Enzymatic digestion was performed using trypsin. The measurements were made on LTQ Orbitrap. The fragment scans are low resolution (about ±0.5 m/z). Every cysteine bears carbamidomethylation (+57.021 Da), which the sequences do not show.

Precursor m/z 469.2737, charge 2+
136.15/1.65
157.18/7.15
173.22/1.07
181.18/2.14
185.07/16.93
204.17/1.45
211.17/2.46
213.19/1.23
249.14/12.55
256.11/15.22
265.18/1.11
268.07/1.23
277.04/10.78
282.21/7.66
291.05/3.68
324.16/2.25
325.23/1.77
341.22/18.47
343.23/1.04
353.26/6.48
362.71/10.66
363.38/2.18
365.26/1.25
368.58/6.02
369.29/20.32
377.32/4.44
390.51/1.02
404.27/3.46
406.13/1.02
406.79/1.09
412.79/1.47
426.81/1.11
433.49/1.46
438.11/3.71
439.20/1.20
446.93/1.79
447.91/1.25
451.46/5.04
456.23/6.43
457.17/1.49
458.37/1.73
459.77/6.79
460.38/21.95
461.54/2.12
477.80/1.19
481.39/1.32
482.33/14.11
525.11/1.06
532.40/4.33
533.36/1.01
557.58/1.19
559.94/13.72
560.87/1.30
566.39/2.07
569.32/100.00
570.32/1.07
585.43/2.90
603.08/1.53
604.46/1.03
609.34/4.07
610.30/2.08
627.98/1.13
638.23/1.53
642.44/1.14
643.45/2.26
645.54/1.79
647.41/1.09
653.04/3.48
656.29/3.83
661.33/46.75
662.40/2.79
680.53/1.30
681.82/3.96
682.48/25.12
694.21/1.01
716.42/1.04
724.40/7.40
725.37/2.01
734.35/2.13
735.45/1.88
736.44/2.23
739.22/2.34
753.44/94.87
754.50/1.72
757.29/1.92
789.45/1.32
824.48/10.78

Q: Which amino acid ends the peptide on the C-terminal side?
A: R, arginine.

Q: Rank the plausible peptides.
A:
1. LAAISEATR[+6.0201] (prob. 0.99)

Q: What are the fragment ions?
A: 569.32: y5 | 753.44: y7 | 682.48: y6 | 460.38: precursor-18^2 | 369.29: b4 | 185.07: b2 | 256.11: b3 | 482.33: y4 | 824.48: y8 | 282.21: y2 | 157.18: a2 | 353.26: y3 | 456.23: b5 | 377.32: y7^2 | 656.29: b7 | 585.43: b6 | 736.44: y7-17 | 181.18: y1 | 754.50: y7 M+1 | 457.17: b5 M+1 | 570.32: y5 M+1